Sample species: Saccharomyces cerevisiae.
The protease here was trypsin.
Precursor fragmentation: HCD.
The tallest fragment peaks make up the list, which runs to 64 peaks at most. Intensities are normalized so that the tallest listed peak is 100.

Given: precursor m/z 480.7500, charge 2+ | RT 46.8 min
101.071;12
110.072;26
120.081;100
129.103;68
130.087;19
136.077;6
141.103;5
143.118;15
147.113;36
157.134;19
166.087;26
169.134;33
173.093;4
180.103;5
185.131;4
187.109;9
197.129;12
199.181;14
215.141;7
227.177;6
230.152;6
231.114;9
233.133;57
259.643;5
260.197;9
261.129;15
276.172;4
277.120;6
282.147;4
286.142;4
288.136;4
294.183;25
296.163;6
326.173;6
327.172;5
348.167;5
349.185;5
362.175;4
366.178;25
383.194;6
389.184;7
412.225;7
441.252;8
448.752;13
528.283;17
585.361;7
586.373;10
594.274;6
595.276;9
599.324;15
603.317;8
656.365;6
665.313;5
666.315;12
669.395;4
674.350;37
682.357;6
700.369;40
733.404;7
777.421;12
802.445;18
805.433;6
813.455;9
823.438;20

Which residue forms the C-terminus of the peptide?
K, that is, lysine.

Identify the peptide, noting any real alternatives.
M[Oxidation]LTASFFK
Assignment confidence: near certain, 99%

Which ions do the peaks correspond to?
120.081 F immonium
129.103 y1-H2O
130.087 y1-NH3
147.113 y1
197.129 b2-CH4SO
233.133 a2
261.129 b2
276.172 y2-H2O
294.183 y2
362.175 b3
441.252 y3
448.752 precursor-CH4SO++
528.283 y4
599.324 y5
603.317 b6-CH4SO
682.357 y6-H2O
700.369 y6
813.455 y7

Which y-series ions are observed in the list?
y1, y2, y3, y4, y5, y6 and y7.

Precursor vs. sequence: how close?
Since the calculated m/z is 480.7466, the error works out to +7.1 ppm.

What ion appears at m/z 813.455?
m/z 813.455 is identified as y7, representing the last 7 residues (LTASFFK), charge 1+.